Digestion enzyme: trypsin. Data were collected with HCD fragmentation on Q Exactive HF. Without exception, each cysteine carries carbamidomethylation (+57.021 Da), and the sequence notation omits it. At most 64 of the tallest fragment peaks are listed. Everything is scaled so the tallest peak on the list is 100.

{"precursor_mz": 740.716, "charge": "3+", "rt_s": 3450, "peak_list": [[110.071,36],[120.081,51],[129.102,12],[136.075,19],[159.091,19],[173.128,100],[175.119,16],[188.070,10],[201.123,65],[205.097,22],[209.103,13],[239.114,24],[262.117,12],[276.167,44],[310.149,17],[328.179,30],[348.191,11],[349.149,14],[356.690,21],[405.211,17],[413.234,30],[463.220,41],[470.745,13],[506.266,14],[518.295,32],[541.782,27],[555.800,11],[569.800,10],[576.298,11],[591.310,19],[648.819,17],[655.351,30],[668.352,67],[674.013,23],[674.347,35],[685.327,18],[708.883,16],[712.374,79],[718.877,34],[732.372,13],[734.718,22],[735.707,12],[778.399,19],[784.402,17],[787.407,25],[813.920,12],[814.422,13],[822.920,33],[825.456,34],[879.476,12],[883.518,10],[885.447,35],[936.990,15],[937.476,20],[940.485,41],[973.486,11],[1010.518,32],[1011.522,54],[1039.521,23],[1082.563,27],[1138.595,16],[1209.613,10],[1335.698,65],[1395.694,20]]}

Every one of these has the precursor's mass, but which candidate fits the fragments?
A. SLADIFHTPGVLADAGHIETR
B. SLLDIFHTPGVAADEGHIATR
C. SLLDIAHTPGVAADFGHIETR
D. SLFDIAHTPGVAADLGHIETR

Best fit: D

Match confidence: secure, 99%
Marked peaks: 175.119 [y1], 276.167 [y2], 405.211 [y3], 518.295 [y4], 655.351 [y5], 328.179 [y5^2+], 712.374 [y6], 356.690 [y6^2+], 825.456 [y7], 413.234 [y7^2+], 940.485 [y8], 470.745 [y8^2+], 1011.522 [y9], 506.266 [y9^2+], 1082.563 [y10], 541.782 [y10^2+], 591.310 [y11^2+], 1335.698 [y13], 668.352 [y13^2+], 718.877 [y14^2+], 787.407 [y15^2+], 822.920 [y16^2+], 879.476 [y17^2+], 936.990 [y18^2+], 1010.518 [y19^2+], 674.013 [y19^3+], 201.123 [b2], 348.191 [b3], 463.220 [b4], 576.298 [b5], 784.402 [b7], 885.447 [b8], 1039.521 [b10], 1138.595 [b11], 569.800 [b11^2+], 1209.613 [b12], 1395.694 [b14], 778.399 [y15-H2O^2+], 813.920 [y16-H2O^2+], 814.422 [y16-NH3^2+], 173.128 [a2], 734.718 [parent-H2O^3+], 209.103 [internal-AH], 239.114 [internal-HT], 310.149 [internal-AHT], 110.071 [H immonium], 120.081 [F immonium], 674.347 [y19^3+ M+1]